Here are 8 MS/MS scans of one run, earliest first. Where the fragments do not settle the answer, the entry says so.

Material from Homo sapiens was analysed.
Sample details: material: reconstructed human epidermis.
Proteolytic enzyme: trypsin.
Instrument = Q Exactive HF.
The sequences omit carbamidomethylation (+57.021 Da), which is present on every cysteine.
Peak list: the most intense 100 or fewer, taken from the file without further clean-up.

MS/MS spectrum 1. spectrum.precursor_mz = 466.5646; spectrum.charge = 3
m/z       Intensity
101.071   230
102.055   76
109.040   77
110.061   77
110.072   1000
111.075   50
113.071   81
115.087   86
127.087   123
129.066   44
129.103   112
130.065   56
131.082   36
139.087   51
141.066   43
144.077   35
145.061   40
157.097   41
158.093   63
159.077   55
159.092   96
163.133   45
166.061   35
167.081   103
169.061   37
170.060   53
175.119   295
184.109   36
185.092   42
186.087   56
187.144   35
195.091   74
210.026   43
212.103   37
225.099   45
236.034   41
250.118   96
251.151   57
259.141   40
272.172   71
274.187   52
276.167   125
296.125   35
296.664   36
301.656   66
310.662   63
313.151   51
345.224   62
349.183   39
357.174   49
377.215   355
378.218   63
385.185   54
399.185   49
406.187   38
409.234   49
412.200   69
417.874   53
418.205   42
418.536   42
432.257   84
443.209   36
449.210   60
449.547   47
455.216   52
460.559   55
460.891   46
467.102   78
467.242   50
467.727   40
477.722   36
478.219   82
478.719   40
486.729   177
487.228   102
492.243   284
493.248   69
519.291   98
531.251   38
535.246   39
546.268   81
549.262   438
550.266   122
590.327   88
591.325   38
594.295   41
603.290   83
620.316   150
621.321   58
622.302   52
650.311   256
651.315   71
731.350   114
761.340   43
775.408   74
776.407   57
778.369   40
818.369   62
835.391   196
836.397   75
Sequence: [+26.0157]-QGTIHGQTGDTTR
Assignment confidence: 80%
Ions assigned:
imm. Q 101.07
imm. H 110.07
imm. H 13C 111.08
a1 127.09
int GT-CO 131.08
int GT-H2O 141.07
y1-NH3 158.09
int GT 159.08
y1 175.12
a2 184.11
int GQ 186.09
b2 212.10
int IH 251.15
y2-NH3 259.14
y2 276.17
b3-NH3 296.13
b6-H2O++ 301.66
b6++ 310.66
b3 313.15
y3 377.22
y3 13C 378.22
precursor-H2O+++ 460.56
precursor-H2O+++ 13C 460.89
y9-H2O++ 477.72
y9-NH3++ 478.22
y9-NH3++ 13C 478.72
y9++ 486.73
y9++ 13C 487.23
y4 492.24
y4 13C 493.25
y5-H2O 531.25
b5-NH3 546.27
y5 549.26
y5 13C 550.27
b6-NH3 603.29
b6 620.32
b6 13C 621.32
y12++ 622.30
y6 650.31
y6 13C 651.32
b7-NH3 731.35
y7-NH3 761.34
y7 778.37
y8-NH3 818.37
y8 835.39
y8 13C 836.40

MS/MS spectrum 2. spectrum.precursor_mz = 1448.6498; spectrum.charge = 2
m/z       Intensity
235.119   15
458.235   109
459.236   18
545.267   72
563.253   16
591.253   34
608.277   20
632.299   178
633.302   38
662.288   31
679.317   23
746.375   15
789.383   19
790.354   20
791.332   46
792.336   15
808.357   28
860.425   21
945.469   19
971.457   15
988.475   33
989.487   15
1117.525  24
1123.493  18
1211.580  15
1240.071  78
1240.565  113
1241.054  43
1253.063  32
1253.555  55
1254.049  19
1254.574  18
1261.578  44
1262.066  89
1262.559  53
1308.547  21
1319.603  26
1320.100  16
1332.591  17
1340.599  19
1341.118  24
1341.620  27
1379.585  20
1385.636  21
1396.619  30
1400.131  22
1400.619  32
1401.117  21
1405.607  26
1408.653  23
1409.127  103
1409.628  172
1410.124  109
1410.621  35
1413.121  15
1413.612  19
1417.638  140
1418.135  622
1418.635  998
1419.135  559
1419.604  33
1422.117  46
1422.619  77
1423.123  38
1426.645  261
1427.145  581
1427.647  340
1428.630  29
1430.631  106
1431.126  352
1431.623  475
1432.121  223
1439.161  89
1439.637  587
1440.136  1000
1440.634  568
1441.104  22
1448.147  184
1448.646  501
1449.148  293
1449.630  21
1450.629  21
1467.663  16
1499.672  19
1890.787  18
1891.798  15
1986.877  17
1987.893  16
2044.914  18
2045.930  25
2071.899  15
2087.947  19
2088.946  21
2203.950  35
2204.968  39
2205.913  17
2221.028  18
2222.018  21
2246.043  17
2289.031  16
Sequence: QSGTPHAETSSGGQAASSHEQ[+0.9840]ARSSPGER picked at isotope +1
Assignment confidence: 90%
Ions assigned:
y4 458.24
y4 13C 459.24
y5 545.27
b6-NH3 591.25
b6 608.28
y6 632.30
y6 13C 633.30
b7-NH3 662.29
b7 679.32
b8-H2O 790.35
b8-NH3 791.33
b8-NH3 13C 792.34
b8 808.36
y9-NH3 971.46
y9 988.48
y10 1117.53
b23-H2O++ 1123.49
y25-NH3++ 1253.06
y25-NH3++ 13C 1253.56
y25-NH3++ 13C2 1254.05
y11 1254.57
y25++ 1261.58
b14-NH3 1308.55
y27++ 1340.60
b15-NH3 1379.59
b15 1396.62
y13 1428.63
precursor-H2O++ 1439.16
precursor-NH3++ 1439.64
precursor-NH3++ 13C 1440.14
precursor-NH3++ 13C2 1440.63
precursor++ 1448.15
precursor++ 13C 1448.65
precursor++ 13C2 1449.15
b16 1467.66
y14 1499.67
b20-NH3 1890.79
b20-NH3 13C 1891.80
y20 1986.88
y20 13C 1987.89
y21 2087.95
y21 13C 2088.95

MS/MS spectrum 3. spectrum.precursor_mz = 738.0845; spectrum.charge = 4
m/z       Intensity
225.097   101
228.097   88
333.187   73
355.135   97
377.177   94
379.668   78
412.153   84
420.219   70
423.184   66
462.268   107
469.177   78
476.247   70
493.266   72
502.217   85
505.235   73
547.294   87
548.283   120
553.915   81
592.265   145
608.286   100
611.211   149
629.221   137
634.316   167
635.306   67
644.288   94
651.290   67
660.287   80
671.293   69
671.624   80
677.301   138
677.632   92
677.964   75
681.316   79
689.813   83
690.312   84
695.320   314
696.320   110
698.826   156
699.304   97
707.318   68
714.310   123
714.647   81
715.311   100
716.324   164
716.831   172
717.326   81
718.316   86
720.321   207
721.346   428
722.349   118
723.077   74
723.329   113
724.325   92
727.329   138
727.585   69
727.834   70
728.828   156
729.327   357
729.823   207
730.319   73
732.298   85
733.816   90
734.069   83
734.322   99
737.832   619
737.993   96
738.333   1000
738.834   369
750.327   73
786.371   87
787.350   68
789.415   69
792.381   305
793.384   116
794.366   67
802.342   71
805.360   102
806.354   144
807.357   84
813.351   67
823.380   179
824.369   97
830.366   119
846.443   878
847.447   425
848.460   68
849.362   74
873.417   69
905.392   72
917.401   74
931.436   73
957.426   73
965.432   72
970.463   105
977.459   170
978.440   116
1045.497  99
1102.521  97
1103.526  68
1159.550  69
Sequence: not identified

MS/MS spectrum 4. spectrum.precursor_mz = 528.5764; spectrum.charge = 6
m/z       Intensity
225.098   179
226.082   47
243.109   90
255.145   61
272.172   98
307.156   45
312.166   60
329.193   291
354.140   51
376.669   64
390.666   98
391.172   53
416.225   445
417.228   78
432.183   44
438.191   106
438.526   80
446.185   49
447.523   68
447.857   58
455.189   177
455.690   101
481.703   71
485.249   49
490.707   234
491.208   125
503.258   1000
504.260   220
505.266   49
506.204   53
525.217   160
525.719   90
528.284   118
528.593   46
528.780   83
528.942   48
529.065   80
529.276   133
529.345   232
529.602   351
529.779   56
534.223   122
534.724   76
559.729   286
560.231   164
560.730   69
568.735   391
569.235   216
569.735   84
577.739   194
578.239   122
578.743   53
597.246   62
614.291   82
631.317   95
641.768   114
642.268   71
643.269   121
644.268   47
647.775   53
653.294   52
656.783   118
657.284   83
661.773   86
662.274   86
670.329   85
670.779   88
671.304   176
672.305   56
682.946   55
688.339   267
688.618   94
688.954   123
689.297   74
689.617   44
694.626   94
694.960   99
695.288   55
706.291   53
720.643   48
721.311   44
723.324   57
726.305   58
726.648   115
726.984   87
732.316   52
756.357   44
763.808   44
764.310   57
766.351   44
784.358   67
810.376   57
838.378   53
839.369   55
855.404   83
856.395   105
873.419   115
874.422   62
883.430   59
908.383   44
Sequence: HSGSHHHEASSWADSSR[+0.9840]HSLVGQGQSSGPR
Assignment confidence: 55%
Lower-ranked matches: HSGSHHHEASSWADSSRHSLVGQGQSSGPR picked at isotope +1, 30%
The extra dalton could be deamidation or an isotope peak.
Ions assigned, taking the likeliest candidate:
b2 225.10
int GQG 243.11
y2-NH3 255.15
y2 272.17
y6-H2O++ 307.16
y3-NH3 312.17
y3 329.19
b7++ 390.67
b7++ 13C 391.17
y4 416.23
y4 13C 417.23
b8-H2O++ 446.19
b12+++ 447.52
b12+++ 13C 447.86
b8++ 455.19
b8++ 13C 455.69
b9-H2O++ 481.70
y5-H2O 485.25
b9++ 490.71
b9++ 13C 491.21
y5 503.26
y5 13C 504.26
y5 13C2 505.27
b5 506.20
b10-H2O++ 525.22
b10-H2O++ 13C 525.72
b10++ 534.22
b10++ 13C 534.72
b11-H2O++ 568.74
b11-H2O++ 13C 569.24
b11-H2O++ 13C2 569.74
b11++ 577.74
b11++ 13C 578.24
b11++ 13C2 578.74
y6-NH3 614.29
y6 631.32
b6 643.27
b6 13C 644.27
b12-H2O++ 661.77
b12-H2O++ 13C 662.27
y7-H2O 670.33
b12++ 670.78
y7-NH3 671.30
y7-NH3 13C 672.31
y7 688.34
b19+++ 694.63
b19+++ 13C 694.96
b13++ 706.29
b20+++ 732.32
b14++ 763.81
b14++ 13C 764.31
b22+++ 784.36
y9-H2O 855.40
y9-NH3 856.40
y9 873.42
y9 13C 874.42

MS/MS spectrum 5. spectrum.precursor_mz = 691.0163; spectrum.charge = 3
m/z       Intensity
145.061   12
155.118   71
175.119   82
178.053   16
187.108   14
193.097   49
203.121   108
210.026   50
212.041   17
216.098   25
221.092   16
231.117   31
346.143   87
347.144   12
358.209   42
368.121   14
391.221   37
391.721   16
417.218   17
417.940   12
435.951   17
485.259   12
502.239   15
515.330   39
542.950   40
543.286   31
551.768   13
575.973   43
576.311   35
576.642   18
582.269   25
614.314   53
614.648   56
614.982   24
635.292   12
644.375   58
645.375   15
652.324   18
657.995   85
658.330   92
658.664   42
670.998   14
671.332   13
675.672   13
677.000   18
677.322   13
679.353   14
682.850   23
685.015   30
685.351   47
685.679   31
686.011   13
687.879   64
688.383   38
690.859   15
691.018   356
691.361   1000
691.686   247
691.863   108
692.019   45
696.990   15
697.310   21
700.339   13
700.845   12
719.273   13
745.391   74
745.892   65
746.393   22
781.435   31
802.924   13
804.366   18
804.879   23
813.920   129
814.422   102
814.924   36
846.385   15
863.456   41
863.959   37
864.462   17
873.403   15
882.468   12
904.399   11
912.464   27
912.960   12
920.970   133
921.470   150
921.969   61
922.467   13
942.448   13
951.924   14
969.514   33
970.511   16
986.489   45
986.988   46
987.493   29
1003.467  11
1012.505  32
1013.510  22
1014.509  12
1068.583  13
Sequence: VMDVHDGKVVSTHEQVLR, carrying a sodium ion in place of a proton (+21.982 Da) at an undetermined site
Assignment confidence: 90%
Ions assigned:
y1 175.12
int VS 187.11
a2 203.12
b2 231.12
b3 346.14
b3 13C 347.14
y6++ 391.22
y6++ 13C 391.72
y8++ 485.26
b9++ 502.24
y4 515.33
b10++ 551.77
y15+++ 575.97
y15+++ 13C 576.31
y15+++ 13C2 576.64
b5 582.27
y16+++ 614.31
y16+++ 13C 614.65
y16+++ 13C2 614.98
y5 644.38
y5 13C 645.38
y17+++ 658.00
y17+++ 13C 658.33
y17+++ 13C2 658.66
precursor-H2O+++ 685.02
precursor-NH3+++ 685.35
precursor-NH3+++ 13C 685.68
precursor-NH3+++ 13C2 686.01
precursor+++ 691.02
b6 719.27
y13++ 745.39
y13++ 13C 745.89
y13++ 13C2 746.39
y6 781.44
y14++ 813.92
y14++ 13C 814.42
y14++ 13C2 814.92
y15++ 863.46
y15++ 13C 863.96
y15++ 13C2 864.46
y7 882.47
b8 904.40
y16-NH3++ 912.46
y16-NH3++ 13C 912.96
y16++ 920.97
y16++ 13C 921.47
y16++ 13C2 921.97
y16++ 13C3 922.47
y8 969.51
y8 13C 970.51
y17++ 986.49
y17++ 13C 986.99
y17++ 13C2 987.49
b9 1003.47
y9 1068.58

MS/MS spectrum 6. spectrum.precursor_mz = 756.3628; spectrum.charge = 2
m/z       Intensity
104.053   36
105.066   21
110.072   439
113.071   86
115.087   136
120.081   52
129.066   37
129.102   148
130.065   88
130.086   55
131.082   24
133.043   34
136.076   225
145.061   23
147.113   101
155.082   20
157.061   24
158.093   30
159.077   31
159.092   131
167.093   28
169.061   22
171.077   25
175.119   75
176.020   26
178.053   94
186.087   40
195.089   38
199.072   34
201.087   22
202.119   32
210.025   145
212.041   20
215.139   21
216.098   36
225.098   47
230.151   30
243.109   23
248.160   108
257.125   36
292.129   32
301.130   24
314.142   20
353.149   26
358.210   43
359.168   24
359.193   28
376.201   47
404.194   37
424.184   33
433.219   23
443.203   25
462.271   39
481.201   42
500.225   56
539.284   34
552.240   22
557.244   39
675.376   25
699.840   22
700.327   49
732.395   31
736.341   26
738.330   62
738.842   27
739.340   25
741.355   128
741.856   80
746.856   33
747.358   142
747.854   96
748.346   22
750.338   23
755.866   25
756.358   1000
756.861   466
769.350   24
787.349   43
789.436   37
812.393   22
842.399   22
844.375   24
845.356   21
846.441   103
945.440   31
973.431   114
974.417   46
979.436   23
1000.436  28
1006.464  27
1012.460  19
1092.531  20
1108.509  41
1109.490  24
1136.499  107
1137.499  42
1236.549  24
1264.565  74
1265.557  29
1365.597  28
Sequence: [+26.0157]-SRTEAESWYQTK
Assignment confidence: 65%
Ions assigned:
y1-H2O 129.10
y1-NH3 130.09
imm. Y 136.08
y1 147.11
imm. W 159.09
y2-H2O 230.15
y2 248.16
y3-H2O 358.21
y3-NH3 359.19
y4 539.28
y11++ 699.84
b6 700.33
precursor-H2O++ 747.36
precursor-H2O++ 13C 747.85
precursor++ 756.36
precursor++ 13C 756.86
b7-H2O 769.35
b7 787.35
y6 812.39
a8 945.44
b8 973.43
y8 1012.46
a9 1108.51
b9 1136.50
b9 13C 1137.50
b10 1264.57
b10 13C 1265.56
b11 1365.60

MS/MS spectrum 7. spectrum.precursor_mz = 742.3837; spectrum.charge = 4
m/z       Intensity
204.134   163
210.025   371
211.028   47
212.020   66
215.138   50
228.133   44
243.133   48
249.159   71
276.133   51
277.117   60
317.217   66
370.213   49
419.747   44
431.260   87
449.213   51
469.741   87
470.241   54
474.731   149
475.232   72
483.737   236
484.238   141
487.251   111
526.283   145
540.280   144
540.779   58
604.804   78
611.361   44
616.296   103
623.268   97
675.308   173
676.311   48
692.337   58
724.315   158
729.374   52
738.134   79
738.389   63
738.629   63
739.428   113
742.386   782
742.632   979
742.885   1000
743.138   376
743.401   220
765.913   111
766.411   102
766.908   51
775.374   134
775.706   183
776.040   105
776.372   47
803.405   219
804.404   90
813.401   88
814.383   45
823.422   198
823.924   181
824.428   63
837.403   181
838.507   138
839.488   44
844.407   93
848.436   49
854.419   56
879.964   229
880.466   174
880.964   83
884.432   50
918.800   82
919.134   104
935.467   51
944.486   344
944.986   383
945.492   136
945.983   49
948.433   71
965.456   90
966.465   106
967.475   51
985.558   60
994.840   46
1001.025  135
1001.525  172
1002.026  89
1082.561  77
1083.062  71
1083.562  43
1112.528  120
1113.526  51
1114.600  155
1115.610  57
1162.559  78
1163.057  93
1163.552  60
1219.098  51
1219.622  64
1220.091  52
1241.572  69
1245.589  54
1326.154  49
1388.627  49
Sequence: not identified

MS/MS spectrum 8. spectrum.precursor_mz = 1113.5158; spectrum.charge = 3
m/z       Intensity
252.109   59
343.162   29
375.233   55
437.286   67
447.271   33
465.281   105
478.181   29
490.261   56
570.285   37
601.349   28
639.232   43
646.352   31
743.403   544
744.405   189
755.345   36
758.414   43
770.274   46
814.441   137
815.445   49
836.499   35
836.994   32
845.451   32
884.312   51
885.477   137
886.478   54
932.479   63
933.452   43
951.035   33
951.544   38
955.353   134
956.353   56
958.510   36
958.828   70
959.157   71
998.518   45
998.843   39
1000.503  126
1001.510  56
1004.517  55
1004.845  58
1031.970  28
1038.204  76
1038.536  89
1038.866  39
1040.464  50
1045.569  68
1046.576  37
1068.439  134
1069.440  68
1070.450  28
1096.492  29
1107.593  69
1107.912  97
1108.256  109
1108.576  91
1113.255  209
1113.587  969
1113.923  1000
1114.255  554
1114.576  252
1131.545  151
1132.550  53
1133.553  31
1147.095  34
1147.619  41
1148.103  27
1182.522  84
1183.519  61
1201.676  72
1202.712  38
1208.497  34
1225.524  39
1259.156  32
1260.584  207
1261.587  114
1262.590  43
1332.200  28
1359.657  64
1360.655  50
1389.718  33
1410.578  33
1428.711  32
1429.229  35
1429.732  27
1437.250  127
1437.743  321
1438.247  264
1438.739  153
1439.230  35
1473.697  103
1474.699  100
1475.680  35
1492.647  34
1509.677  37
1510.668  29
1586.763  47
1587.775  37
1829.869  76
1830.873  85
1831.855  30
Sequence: NHEEEMNALR[+0.9840]GQVGGEINVEMDAAPGVDLSR
Assignment confidence: 90%
Ions assigned:
b2 252.11
int NVE 343.16
y3 375.23
b8++ 478.18
y4 490.26
b5 639.23
y6 646.35
y7 743.40
y7 13C 744.41
b13++ 755.35
b6 770.27
y8 814.44
y8 13C 815.45
b7 884.31
y9 885.48
y9 13C 886.48
b8 955.35
b8 13C 956.35
y10 1000.50
y10 13C 1001.51
b9 1068.44
b9 13C 1069.44
b9 13C2 1070.45
y11 1131.55
y11 13C 1132.55
y11 13C2 1133.55
b10-NH3 1208.50
b10 1225.52
y12 1260.58
y12 13C 1261.59
y12 13C2 1262.59
y13 1359.66
y13 13C 1360.66
y14 1473.70
y14 13C 1474.70
b13-NH3 1492.65
b13 1509.68
b13 13C 1510.67
y15 1586.76
y15 13C 1587.78
y18 1829.87
y18 13C 1830.87